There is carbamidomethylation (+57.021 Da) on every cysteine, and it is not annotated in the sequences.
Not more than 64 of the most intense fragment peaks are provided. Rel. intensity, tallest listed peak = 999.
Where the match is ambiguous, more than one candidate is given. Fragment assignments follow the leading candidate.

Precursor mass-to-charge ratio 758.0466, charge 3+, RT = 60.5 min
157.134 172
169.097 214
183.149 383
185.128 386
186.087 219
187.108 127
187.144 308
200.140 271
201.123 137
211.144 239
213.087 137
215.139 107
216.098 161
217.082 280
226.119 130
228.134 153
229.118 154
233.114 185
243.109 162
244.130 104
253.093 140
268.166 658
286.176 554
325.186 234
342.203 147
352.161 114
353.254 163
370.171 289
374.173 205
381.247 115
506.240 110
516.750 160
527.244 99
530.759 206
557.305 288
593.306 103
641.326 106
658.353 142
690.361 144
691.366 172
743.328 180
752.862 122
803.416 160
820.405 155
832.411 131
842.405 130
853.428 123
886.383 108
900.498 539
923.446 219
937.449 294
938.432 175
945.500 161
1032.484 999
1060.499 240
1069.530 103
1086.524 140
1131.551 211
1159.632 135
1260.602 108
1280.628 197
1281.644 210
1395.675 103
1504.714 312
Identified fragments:
m/z 506.240: y4
m/z 691.366: y6 +GK
m/z 820.405: y7 +E
m/z 1032.484: y9 +PD
m/z 516.750: y9(2+)
m/z 1131.551: y10 +V
m/z 1260.602: y11 +E
m/z 1504.714: y13 +PF
m/z 752.862: y13(2+)
m/z 937.449: y17(2+)
m/z 185.128: b2 +LA
m/z 286.176: b3 +T
m/z 268.166: b3-18
m/z 381.247: b4-18
m/z 157.134: a2
m/z 370.171: int. PASN
m/z 374.173: int. PFE
m/z 527.244: int. PDEGK
ID: LATLPASNPFEVPDEGKTEEK [almost certain, 99%]
Molecular formula: C100H158N24O36
Calculated mass: 2271.1271 Da
Intensity explained: 38%
Backbone bonds with an ion: 10 of 20
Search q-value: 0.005
Protein match: Sorting nexin-2 (DPMN_100729, A0A9D4LGF3)
Protein's organism: Dreissena polymorpha
Observed mass: 2271.118 Da
Residues whose order the peaks leave open: L1-A2, P5-N8, P9-F10, P13-D14, G16-K17, T18-K21
Apparently also in the isolation window: NAGLTILTNANVDAK, charge 2, m/z 757.91; its peaks: b2 186.087, b3 243.109, y8 832.411, y9 945.500, y11 1159.632

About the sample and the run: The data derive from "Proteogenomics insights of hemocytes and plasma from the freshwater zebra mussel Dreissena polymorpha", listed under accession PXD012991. Organism: Dreissena polymorpha. Proteins were digested with trypsin. The instrument was Q Exactive.